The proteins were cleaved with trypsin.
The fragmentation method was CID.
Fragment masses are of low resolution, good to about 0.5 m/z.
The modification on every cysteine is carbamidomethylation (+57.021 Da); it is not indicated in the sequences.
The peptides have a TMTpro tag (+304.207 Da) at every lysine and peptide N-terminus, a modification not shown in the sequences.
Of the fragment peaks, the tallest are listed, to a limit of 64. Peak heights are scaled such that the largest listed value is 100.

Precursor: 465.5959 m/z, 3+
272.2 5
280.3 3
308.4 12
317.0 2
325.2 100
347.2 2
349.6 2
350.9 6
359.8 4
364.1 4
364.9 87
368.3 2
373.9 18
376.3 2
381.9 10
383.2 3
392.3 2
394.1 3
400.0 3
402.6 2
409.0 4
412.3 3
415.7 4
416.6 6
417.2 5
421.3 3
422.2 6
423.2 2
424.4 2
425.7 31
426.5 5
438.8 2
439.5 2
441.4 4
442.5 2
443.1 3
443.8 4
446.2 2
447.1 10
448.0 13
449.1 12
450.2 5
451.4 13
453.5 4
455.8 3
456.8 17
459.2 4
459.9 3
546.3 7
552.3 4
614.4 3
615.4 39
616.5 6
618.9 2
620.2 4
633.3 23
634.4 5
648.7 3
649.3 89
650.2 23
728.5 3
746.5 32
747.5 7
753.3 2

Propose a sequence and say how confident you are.
AGLSLPLS(ph)PR (confidence 0.99)

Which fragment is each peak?
ion	m/z
y2	272.2
y5++	325.2
b5-H2O++	364.9
b5++	373.9
y6++	381.9
y7++	425.7
b3	546.3
y4	552.3
b4-H2O	615.4
b4-H2O M+1	616.5
b4	633.3
b4 M+1	634.4
y5	649.3
y5 M+1	650.2
b5	746.5
b5 M+1	747.5

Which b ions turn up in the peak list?
b3, b4 and b5.